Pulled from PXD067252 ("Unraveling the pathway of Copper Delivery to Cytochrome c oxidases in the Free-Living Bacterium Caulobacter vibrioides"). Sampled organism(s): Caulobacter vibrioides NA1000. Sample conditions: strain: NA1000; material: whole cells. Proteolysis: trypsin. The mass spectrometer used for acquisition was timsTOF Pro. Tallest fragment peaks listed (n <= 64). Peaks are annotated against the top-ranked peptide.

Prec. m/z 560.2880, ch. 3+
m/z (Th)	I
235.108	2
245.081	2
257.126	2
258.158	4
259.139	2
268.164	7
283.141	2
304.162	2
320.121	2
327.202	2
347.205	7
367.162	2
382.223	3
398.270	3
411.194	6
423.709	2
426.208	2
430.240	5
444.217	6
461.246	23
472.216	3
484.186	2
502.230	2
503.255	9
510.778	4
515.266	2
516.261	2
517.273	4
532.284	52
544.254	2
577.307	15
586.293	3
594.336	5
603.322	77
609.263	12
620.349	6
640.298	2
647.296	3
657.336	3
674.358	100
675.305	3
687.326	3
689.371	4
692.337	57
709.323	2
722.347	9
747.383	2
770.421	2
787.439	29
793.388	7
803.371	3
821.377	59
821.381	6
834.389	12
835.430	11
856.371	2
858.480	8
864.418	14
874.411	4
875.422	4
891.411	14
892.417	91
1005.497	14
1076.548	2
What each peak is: y3+ +ATR (347.205), y4+ +N (461.246), y5+ +A (532.284), y6+ +A (603.322), y7+ +A (674.358), y8+ +L (787.439), y9+ +A (858.480), b4+ (430.240), b5+ +F (577.307), b6+ +D (692.337), b7+ +E (821.377), b7++ (411.194), b8+ +A (892.417), b9+ +L (1005.497), b9++ (503.255), b10+ +A (1076.548), y2-H2O+ (258.158), y2-NH3+ (259.139), y4-NH3+ (444.217), y6-NH3+ (586.293), y7-NH3+ (657.336), y8-NH3+ (770.421), b6-NH3+ (675.305), b7-H2O+ (803.371), b8-H2O+ (874.411), a7+ (793.388), a8+ (864.418), internal-SF (235.108), internal-AAN (257.126), internal-ALAA (327.202), b8-H2O+ M+1 (875.422)
Interpretation: RVSSFDEALAAANATR
ID confidence: 0.99
PTMs: none
Elemental formula: C70H115N23O25
Theoretical neutral mass: 1677.8434 Da
Mass error: -0.8 ppm
Matched intensity: 81%
Cleavages seen: 10 of 15
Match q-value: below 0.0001
Organism: Caulobacter vibrioides
Neutral mass: 1677.842 Da